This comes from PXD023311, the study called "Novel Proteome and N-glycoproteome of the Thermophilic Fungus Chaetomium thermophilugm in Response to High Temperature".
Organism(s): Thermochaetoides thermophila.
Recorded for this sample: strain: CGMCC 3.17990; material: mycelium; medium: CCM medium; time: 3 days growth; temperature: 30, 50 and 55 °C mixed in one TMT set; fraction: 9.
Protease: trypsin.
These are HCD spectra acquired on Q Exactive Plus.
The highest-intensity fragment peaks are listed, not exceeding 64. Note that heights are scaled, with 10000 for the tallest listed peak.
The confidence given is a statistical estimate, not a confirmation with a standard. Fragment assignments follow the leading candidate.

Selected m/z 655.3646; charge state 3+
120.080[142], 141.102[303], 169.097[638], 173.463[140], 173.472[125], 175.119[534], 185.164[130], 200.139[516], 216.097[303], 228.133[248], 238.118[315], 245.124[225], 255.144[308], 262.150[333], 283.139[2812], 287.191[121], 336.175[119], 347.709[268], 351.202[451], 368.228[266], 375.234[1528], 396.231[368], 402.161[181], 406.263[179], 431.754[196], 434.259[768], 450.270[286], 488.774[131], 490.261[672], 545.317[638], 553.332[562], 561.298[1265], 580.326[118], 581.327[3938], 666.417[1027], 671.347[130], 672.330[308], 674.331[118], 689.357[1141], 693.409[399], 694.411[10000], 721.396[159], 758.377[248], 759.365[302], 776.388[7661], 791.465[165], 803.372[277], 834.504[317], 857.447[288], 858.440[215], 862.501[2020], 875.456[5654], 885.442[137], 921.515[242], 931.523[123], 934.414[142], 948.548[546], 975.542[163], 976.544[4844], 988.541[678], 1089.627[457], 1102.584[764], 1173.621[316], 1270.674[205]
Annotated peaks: y1 +R 175.119, y2 +S 262.150, y3 +L 375.234, y4 +D 490.261, y5 +A 561.298, y6 +Q 689.357, y7 +S 776.388, y8 +V 875.456, y9 +I 988.541, y10 +N 1102.584, y11 +A 1173.621, y12 +P 1270.674, b1 +(tmt)-G 287.191, b2 +F 434.259, b3 +F 581.327, b4 +L 694.411, b5 +P 791.465, b6 +A 862.501, b7 +N 976.544, b8 +I 1089.627, y2-NH3 245.124, y6-H2O 671.347, y6-NH3 672.330, y6-H2O++ 336.175, y7-H2O 758.377, y7-NH3 759.365, y8-H2O 857.447, a2 406.263, a3 553.332, a4 666.417, a6 834.504, a7 948.548, internal-PA-CO 141.102, internal-PA 169.097, internal-NI-CO 200.139, internal-SQ 216.097, internal-NI 228.133, internal-PAN 283.139, internal-SQAD 402.161, imm(F) 120.080
Candidate: (tmt)-GFFLPANIVSQADLSR (secure, 99%)
Calculated mass: 1963.0730 Da
Share of listed intensity explained: 90%
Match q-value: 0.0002
Source protein: 60S ribosomal protein L4-like protein (CTHT_0061540, G0SFC3)
Organism: Chaetomium thermophilum
Neutral mass: 1963.072 Da
Residues whose order the peaks leave open: none